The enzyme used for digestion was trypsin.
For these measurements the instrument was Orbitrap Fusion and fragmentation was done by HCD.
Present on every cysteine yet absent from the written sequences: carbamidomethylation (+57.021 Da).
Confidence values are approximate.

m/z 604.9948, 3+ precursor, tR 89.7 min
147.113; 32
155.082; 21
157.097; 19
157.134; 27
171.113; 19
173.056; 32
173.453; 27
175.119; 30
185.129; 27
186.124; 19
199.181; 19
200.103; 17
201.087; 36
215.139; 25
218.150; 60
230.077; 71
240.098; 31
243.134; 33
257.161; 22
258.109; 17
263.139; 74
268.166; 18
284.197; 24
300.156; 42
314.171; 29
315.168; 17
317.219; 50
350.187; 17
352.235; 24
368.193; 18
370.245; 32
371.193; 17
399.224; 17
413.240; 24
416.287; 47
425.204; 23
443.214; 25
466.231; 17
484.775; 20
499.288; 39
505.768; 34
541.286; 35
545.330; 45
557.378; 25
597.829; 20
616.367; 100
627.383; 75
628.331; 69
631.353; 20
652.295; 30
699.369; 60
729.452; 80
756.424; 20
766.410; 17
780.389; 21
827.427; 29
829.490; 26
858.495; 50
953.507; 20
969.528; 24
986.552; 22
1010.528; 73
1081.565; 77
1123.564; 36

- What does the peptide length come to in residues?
  17 residues long.

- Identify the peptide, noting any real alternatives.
  AGKLEEAQQELAEVVAK 99%

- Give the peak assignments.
  y1	147.11
y2	218.15
y3	317.22
y4	416.29
y5	545.33
y6	616.37
y7	729.45
y8	858.50
y9	986.55
b3	257.16
b4	370.25
b5	499.29
b6	628.33
b7	699.37
b7(2+)	350.19
b8	827.43
y9-NH3	969.53
y9-H2O(2+)	484.78
b4-H2O	352.24
internal AEV	300.16
internal ELA	314.17
internal QEL	371.19
internal AEVV	399.22
internal LAEV	413.24
internal LEEA	443.21
Likely also present: VGEGPFVTEIKGEFGDK, charge 3, m/z 603.64; its peaks: b2 157.10, y4 466.23, y6 652.30, y7 780.39, y10 1123.56